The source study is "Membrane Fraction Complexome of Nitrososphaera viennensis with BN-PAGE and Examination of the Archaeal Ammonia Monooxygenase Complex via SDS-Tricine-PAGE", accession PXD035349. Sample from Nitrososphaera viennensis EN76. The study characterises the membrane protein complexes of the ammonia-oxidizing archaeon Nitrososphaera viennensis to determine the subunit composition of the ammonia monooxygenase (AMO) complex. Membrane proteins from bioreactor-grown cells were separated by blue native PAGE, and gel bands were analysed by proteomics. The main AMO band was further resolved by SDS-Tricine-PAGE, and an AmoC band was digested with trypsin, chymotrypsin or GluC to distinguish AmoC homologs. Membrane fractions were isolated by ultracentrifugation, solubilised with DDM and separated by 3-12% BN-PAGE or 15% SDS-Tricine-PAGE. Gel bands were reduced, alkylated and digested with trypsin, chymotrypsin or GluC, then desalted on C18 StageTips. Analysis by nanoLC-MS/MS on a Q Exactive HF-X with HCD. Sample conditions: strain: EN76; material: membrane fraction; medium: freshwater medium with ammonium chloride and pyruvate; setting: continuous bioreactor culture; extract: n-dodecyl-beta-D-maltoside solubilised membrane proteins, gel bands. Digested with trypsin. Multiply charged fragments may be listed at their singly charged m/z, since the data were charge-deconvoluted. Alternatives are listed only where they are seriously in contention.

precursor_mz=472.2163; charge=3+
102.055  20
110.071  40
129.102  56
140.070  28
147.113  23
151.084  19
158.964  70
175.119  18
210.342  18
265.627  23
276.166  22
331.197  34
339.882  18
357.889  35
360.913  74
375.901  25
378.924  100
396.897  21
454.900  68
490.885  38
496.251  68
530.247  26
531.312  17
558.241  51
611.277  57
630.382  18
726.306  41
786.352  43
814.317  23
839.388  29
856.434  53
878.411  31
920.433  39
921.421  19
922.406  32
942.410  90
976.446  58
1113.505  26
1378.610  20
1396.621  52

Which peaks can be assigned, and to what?
y1 +R (175.119); y2 +T (276.166); y4 +GY (496.251); y5 +D (611.277); y6 +D (726.306); y7 +L (839.388); y8 +H (976.446); y9 +H (1113.505); b5-H2O (558.241); b7-H2O (786.352); a1 (102.055); Imm-H (110.071)

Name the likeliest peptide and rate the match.
ETAHHLDDGYTR, 0.99

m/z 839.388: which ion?
The m/z 839.388 peak is y7, meaning the last 7 residues (LDDGYTR), charge 1+.

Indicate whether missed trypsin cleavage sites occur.
Zero.

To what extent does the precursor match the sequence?
That is an error of -0.2 ppm, since the calculated m/z is 472.2164.

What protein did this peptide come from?
Uncharacterized protein (NVIE_017820, A0A060HLE4), residues 211 to 222.